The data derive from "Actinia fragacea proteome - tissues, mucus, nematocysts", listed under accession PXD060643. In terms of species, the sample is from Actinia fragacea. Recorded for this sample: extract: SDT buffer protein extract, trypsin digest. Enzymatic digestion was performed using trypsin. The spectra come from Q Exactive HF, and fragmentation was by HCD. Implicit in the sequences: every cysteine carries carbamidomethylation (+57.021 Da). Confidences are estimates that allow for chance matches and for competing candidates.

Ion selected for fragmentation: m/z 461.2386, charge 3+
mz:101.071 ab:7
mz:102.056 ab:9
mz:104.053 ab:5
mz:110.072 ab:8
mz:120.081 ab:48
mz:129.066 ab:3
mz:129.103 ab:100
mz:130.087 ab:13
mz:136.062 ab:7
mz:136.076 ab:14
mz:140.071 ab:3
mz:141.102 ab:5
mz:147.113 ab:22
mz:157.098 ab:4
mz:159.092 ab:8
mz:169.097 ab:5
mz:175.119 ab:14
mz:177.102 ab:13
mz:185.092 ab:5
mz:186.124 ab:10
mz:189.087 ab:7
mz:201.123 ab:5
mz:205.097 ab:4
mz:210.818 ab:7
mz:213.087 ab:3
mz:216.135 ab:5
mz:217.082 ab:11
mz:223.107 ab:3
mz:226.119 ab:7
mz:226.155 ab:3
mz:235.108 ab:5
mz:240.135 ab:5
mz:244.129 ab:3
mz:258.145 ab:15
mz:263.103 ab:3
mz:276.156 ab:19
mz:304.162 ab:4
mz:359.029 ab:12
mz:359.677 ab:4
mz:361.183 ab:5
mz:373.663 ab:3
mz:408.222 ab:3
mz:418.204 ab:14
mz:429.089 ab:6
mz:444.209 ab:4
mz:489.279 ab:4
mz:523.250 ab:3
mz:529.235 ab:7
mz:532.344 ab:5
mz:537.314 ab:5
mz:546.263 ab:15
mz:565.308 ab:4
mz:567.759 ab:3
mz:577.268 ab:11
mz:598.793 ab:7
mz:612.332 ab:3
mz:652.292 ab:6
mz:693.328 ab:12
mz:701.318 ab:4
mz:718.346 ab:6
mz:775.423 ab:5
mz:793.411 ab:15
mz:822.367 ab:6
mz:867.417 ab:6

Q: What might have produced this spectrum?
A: GKSELSKEDFNK (very strong)

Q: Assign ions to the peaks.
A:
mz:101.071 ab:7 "n/a"
mz:102.056 ab:9 "E immonium"
mz:104.053 ab:5 "n/a"
mz:110.072 ab:8 "n/a"
mz:120.081 ab:48 "F immonium"
mz:129.066 ab:3 "n/a"
mz:129.103 ab:100 "y1-H2O"
mz:130.087 ab:13 "y1-NH3"
mz:136.062 ab:7 "n/a"
mz:136.076 ab:14 "n/a"
mz:140.071 ab:3 "n/a"
mz:141.102 ab:5 "n/a"
mz:147.113 ab:22 "y1"
mz:157.098 ab:4 "n/a"
mz:159.092 ab:8 "n/a"
mz:169.097 ab:5 "b2-NH3"
mz:175.119 ab:14 "n/a"
mz:177.102 ab:13 "n/a"
mz:185.092 ab:5 "n/a"
mz:186.124 ab:10 "b2"
mz:189.087 ab:7 "n/a"
mz:201.123 ab:5 "n/a"
mz:205.097 ab:4 "n/a"
mz:210.818 ab:7 "n/a"
mz:213.087 ab:3 "n/a"
mz:216.135 ab:5 "n/a"
mz:217.082 ab:11 "n/a"
mz:223.107 ab:3 "n/a"
mz:226.119 ab:7 "n/a"
mz:226.155 ab:3 "n/a"
mz:235.108 ab:5 "n/a"
mz:240.135 ab:5 "n/a"
mz:244.129 ab:3 "y2-NH3"
mz:258.145 ab:15 "b5++"
mz:263.103 ab:3 "n/a"
mz:276.156 ab:19 "n/a"
mz:304.162 ab:4 "n/a"
mz:359.029 ab:12 "n/a"
mz:359.677 ab:4 "n/a"
mz:361.183 ab:5 "n/a"
mz:373.663 ab:3 "n/a"
mz:408.222 ab:3 "y3"
mz:418.204 ab:14 "n/a"
mz:429.089 ab:6 "n/a"
mz:444.209 ab:4 "n/a"
mz:489.279 ab:4 "n/a"
mz:523.250 ab:3 "y4"
mz:529.235 ab:7 "n/a"
mz:532.344 ab:5 "n/a"
mz:537.314 ab:5 "n/a"
mz:546.263 ab:15 "n/a"
mz:565.308 ab:4 "n/a"
mz:567.759 ab:3 "n/a"
mz:577.268 ab:11 "n/a"
mz:598.793 ab:7 "y10++"
mz:612.332 ab:3 "n/a"
mz:652.292 ab:6 "y5"
mz:693.328 ab:12 "n/a"
mz:701.318 ab:4 "n/a"
mz:718.346 ab:6 "n/a"
mz:775.423 ab:5 "n/a"
mz:793.411 ab:15 "n/a"
mz:822.367 ab:6 "n/a"
mz:867.417 ab:6 "y7"

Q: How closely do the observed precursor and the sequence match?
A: The calculated m/z is 461.2368, so the error is +3.9 ppm.

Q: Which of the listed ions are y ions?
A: y1, y3, y4, y5, y7 and y10.

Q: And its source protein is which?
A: Calbindin-32-like isoform X1 (LOC116306424, A0A6P8J2P9, Actinia tenebrosa), residues 187 to 198.